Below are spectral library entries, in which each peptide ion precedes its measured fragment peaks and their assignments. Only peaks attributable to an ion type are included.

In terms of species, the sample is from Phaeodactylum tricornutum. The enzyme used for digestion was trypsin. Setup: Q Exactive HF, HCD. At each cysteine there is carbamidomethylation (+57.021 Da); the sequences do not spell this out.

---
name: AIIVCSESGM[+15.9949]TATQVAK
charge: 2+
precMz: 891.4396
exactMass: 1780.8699
mz: [101.071,129.102,130.086,133.043,147.112,157.133,171.113,185.128,185.165,213.159,218.149,230.111,260.106,298.212,317.216,373.188,397.280,445.276,505.257,546.322,701.377,718.409,922.456,945.500,1009.490,1161.563,1225.567,1385.587]
RelativeIntensity: [5,16,5,24,17,53,5,100,5,8,9,6,16,90,5,5,7,5,17,24,93,10,7,8,17,19,16,7]
ann: ["immonium Q","y1-H2O","y1-NH3","immonium C(cam)","y1","a2","internal-VA","b2","internal-IV-CO","internal-IV","y2","internal-TQ","internal-VC","b3","y3","internal-IVC","b4","y4","y10(2+)","y5","y7-NH3","y7","y9","y10-CH4SO","y10","y12-CH4SO","y12","y13"]
Assignment confidence: almost certain

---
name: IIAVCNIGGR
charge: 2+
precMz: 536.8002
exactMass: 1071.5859
mz: [112.087,133.043,158.092,175.119,185.128,199.180,227.176,275.080,289.162,298.212,331.143,338.662,402.245,499.265,516.293,659.289,676.319,775.389,829.391,846.423,959.501]
RelativeIntensity: [4,3,5,29,3,85,38,12,14,13,3,3,6,3,18,4,47,25,5,100,9]
ann: ["immonium R-NH3","immonium C(cam)","y1-NH3","y1","internal-IA","a2","b2","internal-CN","y3","b3","internal-AVC","y6(2+)","y4","y5-NH3","y5","y6-NH3","y6","y7","y8-NH3","y8","y9"]
Assignment confidence: almost certain

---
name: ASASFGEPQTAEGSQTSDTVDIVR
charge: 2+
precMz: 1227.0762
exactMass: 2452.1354
mz: [120.081,159.076,175.118,187.071,212.104,226.118,235.108,274.187,299.133,309.156,327.165,387.270,446.197,502.297,601.364,702.410,902.444,904.463,1005.507,1406.668,1477.710,1578.760,1803.884]
RelativeIntensity: [9,12,48,12,15,80,9,17,16,15,40,74,9,48,11,60,20,22,17,48,54,22,100]
ann: ["immonium F","b2","y1","internal-GE","b3-H2O","internal-PQ","internal-SF","y2","b4-H2O","internal-PQT-H2O","internal-PQT","y3","b5-H2O","y4","y5","y6","y17(2+)","y8","y9","y13","y14","y15","y17"]
Assignment confidence: almost certain